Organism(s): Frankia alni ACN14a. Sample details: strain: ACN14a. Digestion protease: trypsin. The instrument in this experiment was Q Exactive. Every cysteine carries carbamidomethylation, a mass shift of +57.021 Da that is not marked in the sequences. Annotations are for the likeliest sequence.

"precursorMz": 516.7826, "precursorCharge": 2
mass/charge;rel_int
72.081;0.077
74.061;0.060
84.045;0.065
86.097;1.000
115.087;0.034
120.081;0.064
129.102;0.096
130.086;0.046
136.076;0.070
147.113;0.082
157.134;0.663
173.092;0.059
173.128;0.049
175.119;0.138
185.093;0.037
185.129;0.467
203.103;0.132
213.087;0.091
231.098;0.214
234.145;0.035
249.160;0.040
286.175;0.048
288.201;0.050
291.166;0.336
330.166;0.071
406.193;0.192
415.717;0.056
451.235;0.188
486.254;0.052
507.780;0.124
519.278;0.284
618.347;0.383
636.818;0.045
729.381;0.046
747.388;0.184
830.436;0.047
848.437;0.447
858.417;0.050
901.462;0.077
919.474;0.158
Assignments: 86.097 (imm L/I); 157.134 (a2); 185.129 (b2); 848.437 (y8); 618.347 (y6); 291.166 (y3); 519.278 (y5); 231.098 (internal TE); 406.193 (y4); 451.235 (y9-H2O^2); 747.388 (y7); 919.474 (y9); 203.103 (internal TE-CO); 507.780 (p-H2O^2); 129.102 (y1-H2O); 213.087 (internal TE-H2O); 147.113 (y1); 72.081 (imm V); 901.462 (y9-H2O); 330.166 (internal TEV); 84.045 (imm E-H2O); 74.061 (imm T); 173.092 (internal AT); 415.717 (y8-H2O^2); 286.175 (b3); 130.086 (y1-NH3); 729.381 (y7-H2O); 234.145 (y2)
Rank 1: LATEVLDGSK
Estimated confidence: 0.99
Formula: C44H77N11O17
Error: +0.7 ppm
Bond coverage: 9 of 9
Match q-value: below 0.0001
From protein: Membrane protein (Partial) putative signaling pathway G-protein coupled receptor protein (FRAAL0521, Q0RTA5)
Order not fixed by the main ion series: none